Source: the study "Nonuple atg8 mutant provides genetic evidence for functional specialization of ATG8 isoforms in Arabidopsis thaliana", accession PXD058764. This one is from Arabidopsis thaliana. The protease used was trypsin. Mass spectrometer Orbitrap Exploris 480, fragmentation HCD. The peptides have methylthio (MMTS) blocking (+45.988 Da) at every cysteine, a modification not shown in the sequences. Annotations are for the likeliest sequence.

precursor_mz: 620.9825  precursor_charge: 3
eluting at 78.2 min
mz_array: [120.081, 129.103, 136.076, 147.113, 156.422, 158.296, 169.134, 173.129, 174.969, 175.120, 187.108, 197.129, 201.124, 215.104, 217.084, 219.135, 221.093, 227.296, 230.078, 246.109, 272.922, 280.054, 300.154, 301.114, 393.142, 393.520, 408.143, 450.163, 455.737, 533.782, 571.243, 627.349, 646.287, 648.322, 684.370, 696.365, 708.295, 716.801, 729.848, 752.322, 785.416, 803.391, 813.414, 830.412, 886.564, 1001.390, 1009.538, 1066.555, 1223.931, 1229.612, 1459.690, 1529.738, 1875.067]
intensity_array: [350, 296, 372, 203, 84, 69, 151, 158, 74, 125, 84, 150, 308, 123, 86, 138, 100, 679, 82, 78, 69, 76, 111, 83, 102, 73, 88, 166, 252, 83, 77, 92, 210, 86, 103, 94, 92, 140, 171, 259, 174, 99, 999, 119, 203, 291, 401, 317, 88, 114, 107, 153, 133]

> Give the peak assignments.
219.135 y(2) +IS, 627.349 b(5), 684.370 b(6) +G, 813.414 b(7) +E, 455.737 b(8)++ +P, 1009.538 b(9) +V, 1066.555 b(10) +G, 533.782 b(10)++, 1229.612 b(11) +Y, 729.848 b(13)++ +ND, 1529.738 b(14) +A, 201.124 y(2)-H2O, 785.416 a(7), 300.154 internal DAL, 301.114 internal NDA, 393.142 internal YND, 450.163 internal GYND, 646.287 internal PVGYND, 136.076 imm Y

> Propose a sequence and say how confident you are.
ILREDGEPVGYNDALIS (99%)